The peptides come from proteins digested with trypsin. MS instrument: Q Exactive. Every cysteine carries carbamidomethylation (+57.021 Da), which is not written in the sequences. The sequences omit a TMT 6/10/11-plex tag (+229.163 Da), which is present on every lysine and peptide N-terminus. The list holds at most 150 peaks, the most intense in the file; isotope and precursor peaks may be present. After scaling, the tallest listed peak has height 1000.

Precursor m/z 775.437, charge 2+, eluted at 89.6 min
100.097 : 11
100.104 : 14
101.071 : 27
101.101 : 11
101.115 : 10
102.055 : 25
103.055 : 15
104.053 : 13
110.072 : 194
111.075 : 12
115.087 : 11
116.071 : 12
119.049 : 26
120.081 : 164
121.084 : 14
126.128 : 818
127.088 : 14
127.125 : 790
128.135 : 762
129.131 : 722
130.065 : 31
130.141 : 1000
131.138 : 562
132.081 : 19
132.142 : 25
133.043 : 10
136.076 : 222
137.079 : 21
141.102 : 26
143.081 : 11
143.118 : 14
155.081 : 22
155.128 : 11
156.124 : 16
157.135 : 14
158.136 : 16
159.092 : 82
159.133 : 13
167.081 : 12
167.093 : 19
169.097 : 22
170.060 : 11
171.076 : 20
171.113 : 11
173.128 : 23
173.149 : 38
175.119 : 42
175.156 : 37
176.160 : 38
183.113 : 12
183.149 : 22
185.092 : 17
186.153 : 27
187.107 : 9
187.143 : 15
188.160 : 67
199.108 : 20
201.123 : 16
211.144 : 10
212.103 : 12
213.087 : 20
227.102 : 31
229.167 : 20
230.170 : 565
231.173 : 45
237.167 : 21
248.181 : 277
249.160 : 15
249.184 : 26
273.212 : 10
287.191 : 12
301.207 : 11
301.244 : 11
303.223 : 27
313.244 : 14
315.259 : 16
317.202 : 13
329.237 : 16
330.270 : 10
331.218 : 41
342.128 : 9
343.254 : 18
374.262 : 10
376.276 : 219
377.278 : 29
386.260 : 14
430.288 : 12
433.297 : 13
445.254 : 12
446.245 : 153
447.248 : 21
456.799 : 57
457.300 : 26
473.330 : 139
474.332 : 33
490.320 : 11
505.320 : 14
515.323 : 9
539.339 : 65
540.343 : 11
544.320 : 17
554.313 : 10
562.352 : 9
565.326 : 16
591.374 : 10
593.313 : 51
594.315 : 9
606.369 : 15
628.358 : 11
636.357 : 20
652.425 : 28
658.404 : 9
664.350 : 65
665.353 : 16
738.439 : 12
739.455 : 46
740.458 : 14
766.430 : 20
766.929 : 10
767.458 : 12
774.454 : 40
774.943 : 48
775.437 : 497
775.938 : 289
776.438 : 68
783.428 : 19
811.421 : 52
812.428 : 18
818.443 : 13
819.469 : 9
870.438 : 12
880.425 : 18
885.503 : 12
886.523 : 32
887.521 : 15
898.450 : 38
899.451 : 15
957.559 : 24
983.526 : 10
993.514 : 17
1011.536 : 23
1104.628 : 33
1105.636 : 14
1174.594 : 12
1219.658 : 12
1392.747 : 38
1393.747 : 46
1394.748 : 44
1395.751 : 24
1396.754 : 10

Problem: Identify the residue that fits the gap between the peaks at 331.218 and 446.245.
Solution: Subtraction gives 115.027, which matches the residue mass of aspartate (D) (115.027).

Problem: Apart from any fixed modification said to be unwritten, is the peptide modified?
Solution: No, none to report.

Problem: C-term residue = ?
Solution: K (lysine).

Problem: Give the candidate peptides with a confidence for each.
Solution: TDFAFSLYK
Estimated confidence: 99%

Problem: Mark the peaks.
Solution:
m/z 376.276: y1
m/z 539.339: y2
m/z 652.425: y3
m/z 739.455: y4
m/z 886.523: y5
m/z 957.559: y6
m/z 1104.628: y7
m/z 1219.658: y8
m/z 331.218: b1
m/z 446.245: b2
m/z 593.313: b3
m/z 664.350: b4
m/z 811.421: b5
m/z 898.450: b6
m/z 1011.536: b7
m/z 1174.594: b8
m/z 993.514: b7-H2O
m/z 303.223: a1
m/z 636.357: a4
m/z 783.428: a5
m/z 766.430: prec-H2O++
m/z 775.437: prec++
m/z 120.081: imm(F)
m/z 136.076: imm(Y)
m/z 230.170: whole tag
m/z 126.128: reporter
m/z 127.125: reporter
m/z 128.135: reporter
m/z 129.131: reporter
m/z 130.141: reporter
m/z 131.138: reporter
m/z 121.084: imm(F) iso1
m/z 132.142: reporter iso1
m/z 137.079: imm(Y) iso1
m/z 231.173: whole tag iso1
m/z 377.278: y1 iso1
m/z 447.248: b2 iso1
m/z 540.343: y2 iso1
m/z 594.315: b3 iso1
m/z 665.353: b4 iso1
m/z 740.458: y4 iso1
m/z 766.929: prec-H2O++ iso1
m/z 775.938: prec++ iso1
m/z 776.438: prec++ iso2
m/z 812.428: b5 iso1
m/z 887.521: y5 iso1
m/z 899.451: b6 iso1
m/z 1105.636: y7 iso1

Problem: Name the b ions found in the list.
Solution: b1, b2, b3, b4, b5, b6, b7 and b8.